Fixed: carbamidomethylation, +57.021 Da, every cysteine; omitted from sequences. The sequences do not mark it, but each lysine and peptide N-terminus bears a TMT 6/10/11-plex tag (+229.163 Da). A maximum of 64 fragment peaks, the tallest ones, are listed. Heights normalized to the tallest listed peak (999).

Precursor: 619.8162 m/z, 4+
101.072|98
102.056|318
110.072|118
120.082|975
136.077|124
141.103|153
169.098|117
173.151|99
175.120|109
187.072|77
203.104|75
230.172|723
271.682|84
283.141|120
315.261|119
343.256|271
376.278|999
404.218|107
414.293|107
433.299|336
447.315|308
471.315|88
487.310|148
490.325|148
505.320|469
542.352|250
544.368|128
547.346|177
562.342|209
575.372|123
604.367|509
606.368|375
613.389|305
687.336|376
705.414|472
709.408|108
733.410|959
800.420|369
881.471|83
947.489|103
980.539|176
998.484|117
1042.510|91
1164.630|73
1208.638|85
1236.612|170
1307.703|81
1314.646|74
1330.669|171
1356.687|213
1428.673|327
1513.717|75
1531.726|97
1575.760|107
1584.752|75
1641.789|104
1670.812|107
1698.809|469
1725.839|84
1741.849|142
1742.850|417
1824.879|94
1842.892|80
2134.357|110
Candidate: LFGGEPANFLDVGGGATTEK with a calcium ion in place of two protons (+37.947 Da) (unlocalised)
Probability correct: 0.90
Protein: Succinate--CoA ligase [ADP-forming] subunit beta (sucC, Q0KE75)
Position in protein: 278-297
Taxon: Cupriavidus necator
Neutral mass: 2475.236 Da
Fragment ions:
102.06: E immonium
120.08: F immonium
141.10: int. PA-28
169.10: int. PA
187.07: int. GE
203.10: int. TT
230.17: tag ion
283.14: int. PAN
315.26: a1
343.26: b1
376.28: y1
487.31: y2-18
490.33: b2
505.32: y2
547.35: b3
604.37: b4
606.37: y3
705.41: a5
733.41: b5
1314.65: y11
1428.67: b11
1575.76: y13
1584.75: b13
1641.79: b14
1670.81: a15
1698.81: b15
1725.84: y15-18

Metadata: The sample comes from Cupriavidus necator H16. Recorded for this sample: strain: H16; material: cells. The digest was prepared with trypsin. The instrument in this experiment was Q Exactive. The software merged each recognised isotope cluster into one peak at charge 1.